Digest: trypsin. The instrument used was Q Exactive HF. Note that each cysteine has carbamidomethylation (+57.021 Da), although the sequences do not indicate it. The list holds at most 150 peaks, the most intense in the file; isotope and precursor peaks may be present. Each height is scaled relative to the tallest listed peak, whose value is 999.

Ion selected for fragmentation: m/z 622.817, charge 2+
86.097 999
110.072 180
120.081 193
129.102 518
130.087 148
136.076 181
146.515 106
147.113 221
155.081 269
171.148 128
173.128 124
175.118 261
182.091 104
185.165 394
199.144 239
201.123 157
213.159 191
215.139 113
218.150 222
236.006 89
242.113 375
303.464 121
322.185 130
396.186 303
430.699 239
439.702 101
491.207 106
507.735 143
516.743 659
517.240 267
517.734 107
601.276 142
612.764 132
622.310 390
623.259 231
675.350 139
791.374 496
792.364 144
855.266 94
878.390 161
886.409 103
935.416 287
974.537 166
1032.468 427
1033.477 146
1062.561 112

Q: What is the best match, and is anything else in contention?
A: VIPGSPFNEER (confidence 99%)

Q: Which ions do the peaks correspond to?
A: 86.097 immonium L/I, 516.743 y9++, 791.374 y6, 1032.468 y9, 185.165 a2, 242.113 PGS internal, 396.186 y6++, 935.416 y8, 155.081 PG internal, 517.240 y9++ iso1, 175.118 y1, 430.699 y7-H2O++, 120.081 immonium F, 213.159 b2, 878.390 y7, 1033.477 y9 iso1, 507.735 y9-H2O++, 439.702 y7++

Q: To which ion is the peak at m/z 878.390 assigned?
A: What appears at m/z 878.390 is y7, namely the last 7 residues (SPFNEER), charge 1+.

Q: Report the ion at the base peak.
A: The ion immonium L/I accounts for m/z 86.097: the immonium ion of leucine or isoleucine.

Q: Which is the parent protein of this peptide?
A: Dipeptide transport system permease protein dppB (BATR1942_04150, A0ABN3Z971), residues 29 to 39.